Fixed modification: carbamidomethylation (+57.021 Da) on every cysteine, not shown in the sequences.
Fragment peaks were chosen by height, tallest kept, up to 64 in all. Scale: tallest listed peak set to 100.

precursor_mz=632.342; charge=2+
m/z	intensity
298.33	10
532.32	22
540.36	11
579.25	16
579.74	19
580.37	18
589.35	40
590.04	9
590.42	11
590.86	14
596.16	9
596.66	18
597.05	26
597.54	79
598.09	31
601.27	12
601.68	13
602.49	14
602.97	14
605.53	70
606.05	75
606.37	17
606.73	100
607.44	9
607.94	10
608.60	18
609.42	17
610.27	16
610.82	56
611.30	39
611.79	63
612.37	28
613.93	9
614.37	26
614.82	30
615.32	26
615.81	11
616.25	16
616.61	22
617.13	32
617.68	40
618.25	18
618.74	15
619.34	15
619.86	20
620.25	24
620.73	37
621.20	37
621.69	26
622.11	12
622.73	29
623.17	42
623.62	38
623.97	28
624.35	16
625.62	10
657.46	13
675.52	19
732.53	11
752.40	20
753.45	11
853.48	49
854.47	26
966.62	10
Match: LALITYGPCAGK - 90%
Mods: only the fixed ones | Calculated monoisotopic mass: 1262.6693 Da | Bond coverage: 6 of 11 | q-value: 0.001 | Observed mass: 1262.669 Da | Order taken from the database: L1-A2, P8-K12
Peak annotations: 298.33 -> b3; 532.32 -> y5; 540.36 -> y10^2; 589.35 -> y6; 623.17 -> parent-18^2; 657.46 -> b6-18; 675.52 -> b6; 732.53 -> b7; 752.40 -> y7; 753.45 -> y7 M+1; 853.48 -> y8; 854.47 -> y8 M+1; 966.62 -> y9

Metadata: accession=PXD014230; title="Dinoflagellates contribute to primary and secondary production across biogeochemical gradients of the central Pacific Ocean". Sample conditions: organism: marine plankton community; material: particulate biomass on filter; setting: 200 m depth; station: 5. Proteins were digested with trypsin. Recorded on Orbitrap Fusion. Fragment tolerance: 0.5 m/z.